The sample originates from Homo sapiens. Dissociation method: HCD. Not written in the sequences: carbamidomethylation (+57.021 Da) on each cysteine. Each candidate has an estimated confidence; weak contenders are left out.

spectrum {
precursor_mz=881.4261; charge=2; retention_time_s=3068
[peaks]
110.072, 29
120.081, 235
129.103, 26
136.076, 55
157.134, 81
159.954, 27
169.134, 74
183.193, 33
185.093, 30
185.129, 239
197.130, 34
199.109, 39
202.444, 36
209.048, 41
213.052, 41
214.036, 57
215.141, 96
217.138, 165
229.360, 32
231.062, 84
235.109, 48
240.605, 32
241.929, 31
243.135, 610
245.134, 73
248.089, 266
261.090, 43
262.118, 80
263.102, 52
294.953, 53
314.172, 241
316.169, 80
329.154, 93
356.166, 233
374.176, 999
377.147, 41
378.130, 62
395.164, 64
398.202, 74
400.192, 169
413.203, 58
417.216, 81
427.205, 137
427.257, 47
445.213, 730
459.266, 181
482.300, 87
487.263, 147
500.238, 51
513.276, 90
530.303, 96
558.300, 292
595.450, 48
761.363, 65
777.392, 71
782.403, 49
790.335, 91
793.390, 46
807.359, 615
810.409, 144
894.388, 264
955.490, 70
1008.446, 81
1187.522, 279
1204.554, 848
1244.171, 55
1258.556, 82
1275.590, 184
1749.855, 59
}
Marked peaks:
Imm-F	120.081
internal IA-CO	157.134
internal PV-CO	169.134
internal SP	185.093
internal IA	185.129
internal PV	197.130
a2	215.141
internal MI-CO	217.138
y2-NH3	231.062
internal DF-CO	235.109
b2	243.135
internal MI	245.134
y2	248.089
internal EM	261.090
internal FN	262.118
internal DF	263.102
internal MIA	316.169
b3-H2O	356.166
b3	374.176
y3-H2O	377.147
y3-NH3	378.130
internal PVNS	398.202
internal PSLD	413.203
internal EMIA	445.213
a4	459.266
b4	487.263
a5	530.303
b5	558.300
y7-NH3	790.335
y7	807.359
y8	894.388
b9	955.490
y11-NH3	1187.522
y11	1204.554
y12-NH3	1258.556
y12	1275.590
Proposed peptides:
1) IEMIAPVNSPSLDFND, near certain
Modifications: none | Formula: C77H120N18O27S | Calculated mass: 1760.8291 Da | Intensity explained: 78% | Protein: Protein Aster-B (GRAMD1B, Q3KR37) | Residues the ladder does not order: I1-E2, P6-N8, P10-F14, N15-D16